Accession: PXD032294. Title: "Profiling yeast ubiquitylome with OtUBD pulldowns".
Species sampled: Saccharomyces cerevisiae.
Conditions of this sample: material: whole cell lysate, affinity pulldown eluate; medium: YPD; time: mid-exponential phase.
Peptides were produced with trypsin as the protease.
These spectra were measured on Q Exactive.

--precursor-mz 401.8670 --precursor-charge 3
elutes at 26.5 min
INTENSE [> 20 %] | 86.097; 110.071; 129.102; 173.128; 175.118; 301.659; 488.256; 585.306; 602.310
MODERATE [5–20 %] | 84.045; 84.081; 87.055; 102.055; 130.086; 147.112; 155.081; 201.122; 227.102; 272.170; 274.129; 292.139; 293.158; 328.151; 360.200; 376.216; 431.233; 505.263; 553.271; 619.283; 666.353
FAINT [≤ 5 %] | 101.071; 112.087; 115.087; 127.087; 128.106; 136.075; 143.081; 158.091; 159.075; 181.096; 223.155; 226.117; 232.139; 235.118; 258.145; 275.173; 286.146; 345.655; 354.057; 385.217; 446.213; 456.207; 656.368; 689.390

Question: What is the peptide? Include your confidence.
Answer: GPHPTEPGANAR
Conf.: 99%

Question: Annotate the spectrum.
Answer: [(488.256, "y5+"), (175.118, "y1+"), (110.071, "imm(H)"), (585.306, "y6+"), (102.055, "imm(E)"), (292.139, "b3+"), (360.200, "y3+"), (431.233, "y4+"), (84.045, "imm(E-H2O)"), (293.158, "y6++"), (274.129, "b3-H2O+"), (619.283, "b6+"), (155.081, "b2+"), (87.055, "imm(N)"), (328.151, "PTE internal"), (226.117, "PGA internal"), (158.091, "y1-NH3+"), (127.087, "a2+"), (112.087, "imm(R-NH3)")]

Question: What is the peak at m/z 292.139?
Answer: m/z 292.139 represents b3+, namely the first 3 residues (GPH), charge 1+.